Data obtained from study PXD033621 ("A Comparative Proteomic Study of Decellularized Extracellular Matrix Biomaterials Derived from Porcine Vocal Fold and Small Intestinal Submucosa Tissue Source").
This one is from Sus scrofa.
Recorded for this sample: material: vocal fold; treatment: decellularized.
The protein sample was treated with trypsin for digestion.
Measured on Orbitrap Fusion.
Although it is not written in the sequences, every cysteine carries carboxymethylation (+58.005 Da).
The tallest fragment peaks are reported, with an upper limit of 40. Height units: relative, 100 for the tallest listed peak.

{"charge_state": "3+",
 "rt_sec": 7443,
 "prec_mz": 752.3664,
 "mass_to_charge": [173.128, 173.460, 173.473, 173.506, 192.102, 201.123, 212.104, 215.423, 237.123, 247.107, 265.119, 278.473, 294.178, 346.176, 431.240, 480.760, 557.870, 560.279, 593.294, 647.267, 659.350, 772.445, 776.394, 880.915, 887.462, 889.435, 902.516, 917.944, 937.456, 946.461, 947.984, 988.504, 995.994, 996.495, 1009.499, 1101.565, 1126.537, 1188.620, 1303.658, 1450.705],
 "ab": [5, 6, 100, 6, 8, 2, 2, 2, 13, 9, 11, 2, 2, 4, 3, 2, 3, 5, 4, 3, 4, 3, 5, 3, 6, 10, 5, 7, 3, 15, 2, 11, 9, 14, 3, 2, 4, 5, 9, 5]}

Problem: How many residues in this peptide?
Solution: Length: 20 residues.

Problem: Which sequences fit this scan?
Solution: YTVGGPETFDSLTDLVEHFK
Match confidence: very strong

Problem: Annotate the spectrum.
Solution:
y2+	294.178
y3+	431.240
y4+	560.279
y5+	659.350
y6+	772.445
y7+	887.462
y8+	988.504
y10+	1188.620
y11+	1303.658
y12+	1450.705
y13++	776.394
y15++	889.435
y16++	917.944
y17++	946.461
y18++	995.994
b2+	265.119
y15-NH3++	880.915
y17-H2O++	937.456
b2-H2O+	247.107
b3-H2O+	346.176
a2+	237.123
int. TV-CO	173.128
int. TV	201.123
int. GGP	212.104
y18++ isotope	996.495

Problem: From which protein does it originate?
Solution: Tyrosine-protein phosphatase non-receptor type (PTPN6, A0A4X1UZI4), residues 215 to 234.